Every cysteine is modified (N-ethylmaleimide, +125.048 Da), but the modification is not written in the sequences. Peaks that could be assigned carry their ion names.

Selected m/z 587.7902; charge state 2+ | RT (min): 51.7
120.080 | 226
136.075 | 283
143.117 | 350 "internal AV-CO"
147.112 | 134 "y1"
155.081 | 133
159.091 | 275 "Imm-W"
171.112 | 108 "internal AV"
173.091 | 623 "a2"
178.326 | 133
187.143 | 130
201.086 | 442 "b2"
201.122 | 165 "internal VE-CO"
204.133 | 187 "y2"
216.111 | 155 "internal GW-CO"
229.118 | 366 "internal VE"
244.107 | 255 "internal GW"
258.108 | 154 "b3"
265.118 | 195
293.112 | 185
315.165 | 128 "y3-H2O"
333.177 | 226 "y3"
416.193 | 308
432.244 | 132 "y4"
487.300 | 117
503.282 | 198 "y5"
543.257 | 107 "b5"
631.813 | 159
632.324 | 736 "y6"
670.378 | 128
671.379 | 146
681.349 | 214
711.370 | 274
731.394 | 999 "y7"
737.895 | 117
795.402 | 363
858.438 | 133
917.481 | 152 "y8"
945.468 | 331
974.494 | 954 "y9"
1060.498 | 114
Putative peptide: AEGWVEAVEGK (0.99)
Elemental formula: C52H79N13O18; Mass error: -0.6 ppm; Share of listed intensity explained: 65%; Backbone bonds with an ion: 9 of 10; Stretches of unproven order: A1-E2

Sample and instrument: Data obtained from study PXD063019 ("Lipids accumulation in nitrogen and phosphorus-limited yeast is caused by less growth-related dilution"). The study's record names Yarrowia lipolytica and Rhodotorula toruloides. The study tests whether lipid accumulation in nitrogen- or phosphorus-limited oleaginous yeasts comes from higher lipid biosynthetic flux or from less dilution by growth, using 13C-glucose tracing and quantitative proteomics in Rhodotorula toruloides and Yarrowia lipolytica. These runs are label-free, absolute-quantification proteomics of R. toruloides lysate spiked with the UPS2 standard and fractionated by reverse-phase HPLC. Conditions of this sample: strain: IFO0880; material: cells; method: label-free data-dependent acquisition, Orbitrap Fusion Lumos. Digested with trypsin. Tandem mass spectra were obtained by HCD.